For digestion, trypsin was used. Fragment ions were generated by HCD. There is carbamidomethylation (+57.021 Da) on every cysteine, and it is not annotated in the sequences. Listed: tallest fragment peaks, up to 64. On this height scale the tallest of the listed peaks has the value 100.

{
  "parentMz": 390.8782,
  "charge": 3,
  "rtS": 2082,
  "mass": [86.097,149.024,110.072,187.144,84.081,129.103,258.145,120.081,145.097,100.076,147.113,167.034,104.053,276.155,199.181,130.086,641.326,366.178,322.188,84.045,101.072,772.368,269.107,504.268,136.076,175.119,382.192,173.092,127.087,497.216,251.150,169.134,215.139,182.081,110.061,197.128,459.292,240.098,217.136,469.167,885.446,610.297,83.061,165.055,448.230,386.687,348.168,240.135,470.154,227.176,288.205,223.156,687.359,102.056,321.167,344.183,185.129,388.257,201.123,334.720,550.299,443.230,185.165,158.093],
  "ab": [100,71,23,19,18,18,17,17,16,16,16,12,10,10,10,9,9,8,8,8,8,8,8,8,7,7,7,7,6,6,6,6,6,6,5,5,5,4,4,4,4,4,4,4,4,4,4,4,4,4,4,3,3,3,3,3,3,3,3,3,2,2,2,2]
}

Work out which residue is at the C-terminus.
Lysine, symbol K.

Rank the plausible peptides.
ATLLMHLDEK [99%]

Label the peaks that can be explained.
E-H2O immonium 84.045
K-NH3 immonium 84.081
L/I immonium 86.097
E immonium 102.056
M immonium 104.053
H immonium 110.072
y1-H2O 129.103
y1-NH3 130.086
a2 145.097
y1 147.113
b2 173.092
int TL-CO 187.144
int TL-H2O 197.128
int LL-CO 199.181
int TL 215.139
int HL-CO 223.156
int LL 227.176
int HL 251.150
y2-H2O 258.145
int MH 269.107
y2 276.155
y5²⁺ 321.167
int HLD 366.178
int LMH 382.192
y6²⁺ 386.687
y7²⁺ 443.230
int MHLD 497.216
y4 504.268
y9²⁺ 550.299
y5 641.326
y6 772.368
y7 885.446

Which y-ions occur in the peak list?
y1, y2, y4, y5, y6, y7 and y9.

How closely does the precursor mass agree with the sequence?
The theoretical value, m/z 390.8778, yields a relative error of +1.1 ppm.

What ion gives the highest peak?
The ion L/I immonium gives the peak at m/z 86.097; it corresponds to the immonium ion of leucine or isoleucine.

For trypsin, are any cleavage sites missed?
Count: 0.